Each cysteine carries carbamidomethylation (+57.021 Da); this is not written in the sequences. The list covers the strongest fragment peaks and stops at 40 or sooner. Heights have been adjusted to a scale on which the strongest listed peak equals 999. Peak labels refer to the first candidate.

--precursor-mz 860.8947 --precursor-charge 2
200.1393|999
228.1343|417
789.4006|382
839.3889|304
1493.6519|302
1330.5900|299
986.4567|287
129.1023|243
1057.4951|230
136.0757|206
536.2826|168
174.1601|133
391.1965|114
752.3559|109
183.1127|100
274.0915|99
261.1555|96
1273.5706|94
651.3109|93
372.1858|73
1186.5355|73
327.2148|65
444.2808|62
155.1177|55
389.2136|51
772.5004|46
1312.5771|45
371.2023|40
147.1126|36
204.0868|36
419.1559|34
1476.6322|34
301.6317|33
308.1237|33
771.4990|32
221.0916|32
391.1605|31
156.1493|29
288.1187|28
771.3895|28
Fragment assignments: 129.1023 = y1-H2O | 136.0757 = immonium Y | 147.1126 = y1 | 200.1393 = a2 | 221.0916 = internal-YG | 228.1343 = b2 | 261.1555 = y2 | 288.1187 = internal-SEA | 308.1237 = internal-YGS | 371.2023 = y3-H2O | 372.1858 = y3-NH3 | 389.2136 = y3 | 391.1605 = internal-DFQ | 391.1965 = b3 | 536.2826 = y4 | 651.3109 = y5 | 752.3559 = y6 | 839.3889 = y7 | 986.4567 = y8 | 1057.4951 = y9 | 1186.5355 = y10 | 1273.5706 = y11 | 1312.5771 = y12-H2O | 1330.5900 = y12 | 1476.6322 = y13-NH3 | 1493.6519 = y13
Candidate: NIYGSEAFSTDFQNK
Confidence in the match: confident
Modifications: none
Elemental formula: C76H109N19O27
Mass error: +0.5 ppm
Explained intensity: 80%
Backbone bonds with an ion: 13 of 14
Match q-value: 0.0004
From protein: LOC397792 protein (LOC397792, B7ZS59)
Protein positions: 176-190

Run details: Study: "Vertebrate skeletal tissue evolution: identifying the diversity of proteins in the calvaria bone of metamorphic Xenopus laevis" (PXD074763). The sample was sourced from Xenopus laevis. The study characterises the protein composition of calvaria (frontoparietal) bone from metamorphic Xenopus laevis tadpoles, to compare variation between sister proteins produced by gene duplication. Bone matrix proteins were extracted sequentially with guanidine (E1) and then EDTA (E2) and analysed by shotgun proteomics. Recorded for this sample: material: calvaria bone (frontoparietal); time: stage NF60 (metamorphic tadpole). The proteins underwent trypsin digestion. Spectra from Q Exactive HF-X. The software merged each recognised isotope cluster into one peak at charge 1.